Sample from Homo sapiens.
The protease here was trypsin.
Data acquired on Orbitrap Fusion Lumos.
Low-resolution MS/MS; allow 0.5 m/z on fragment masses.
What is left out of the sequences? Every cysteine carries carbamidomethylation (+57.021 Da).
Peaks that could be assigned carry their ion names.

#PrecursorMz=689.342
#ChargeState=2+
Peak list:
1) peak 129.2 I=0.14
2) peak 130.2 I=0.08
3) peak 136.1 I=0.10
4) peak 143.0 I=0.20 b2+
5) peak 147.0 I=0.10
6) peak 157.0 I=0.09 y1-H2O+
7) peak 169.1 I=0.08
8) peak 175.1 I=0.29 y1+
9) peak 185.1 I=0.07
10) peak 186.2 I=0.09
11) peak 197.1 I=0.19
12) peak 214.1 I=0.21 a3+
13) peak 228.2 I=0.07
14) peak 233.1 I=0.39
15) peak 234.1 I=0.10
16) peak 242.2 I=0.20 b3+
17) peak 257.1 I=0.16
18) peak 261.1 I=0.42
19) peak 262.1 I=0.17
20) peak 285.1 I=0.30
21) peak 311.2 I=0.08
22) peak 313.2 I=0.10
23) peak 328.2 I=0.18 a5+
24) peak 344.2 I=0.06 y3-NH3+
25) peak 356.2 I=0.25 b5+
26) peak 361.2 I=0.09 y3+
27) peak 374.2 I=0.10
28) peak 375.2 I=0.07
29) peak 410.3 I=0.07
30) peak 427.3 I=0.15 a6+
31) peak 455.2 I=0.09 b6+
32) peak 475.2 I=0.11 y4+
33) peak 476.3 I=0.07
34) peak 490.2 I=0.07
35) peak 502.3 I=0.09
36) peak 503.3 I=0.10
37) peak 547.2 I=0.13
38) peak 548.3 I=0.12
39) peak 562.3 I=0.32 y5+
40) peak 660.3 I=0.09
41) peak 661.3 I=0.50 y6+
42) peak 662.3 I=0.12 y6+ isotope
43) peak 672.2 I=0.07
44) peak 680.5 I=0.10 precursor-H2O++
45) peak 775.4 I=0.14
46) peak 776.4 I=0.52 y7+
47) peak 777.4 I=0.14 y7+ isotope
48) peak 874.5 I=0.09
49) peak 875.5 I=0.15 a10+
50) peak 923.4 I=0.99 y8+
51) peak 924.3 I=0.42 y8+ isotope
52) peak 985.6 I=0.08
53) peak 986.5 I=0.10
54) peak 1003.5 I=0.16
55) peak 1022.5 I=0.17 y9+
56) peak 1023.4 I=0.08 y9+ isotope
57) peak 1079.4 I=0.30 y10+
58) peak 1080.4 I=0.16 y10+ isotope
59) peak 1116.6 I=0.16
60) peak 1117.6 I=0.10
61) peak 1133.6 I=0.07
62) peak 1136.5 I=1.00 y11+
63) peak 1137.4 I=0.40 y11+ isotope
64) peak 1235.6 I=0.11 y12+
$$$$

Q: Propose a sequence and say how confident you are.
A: AAVGGVFDVSNADR, probability 0.99

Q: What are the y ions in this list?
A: y1, y3, y4, y5, y6, y7, y8, y9, y10, y11 and y12.

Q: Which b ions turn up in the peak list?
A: b2, b3, b5 and b6.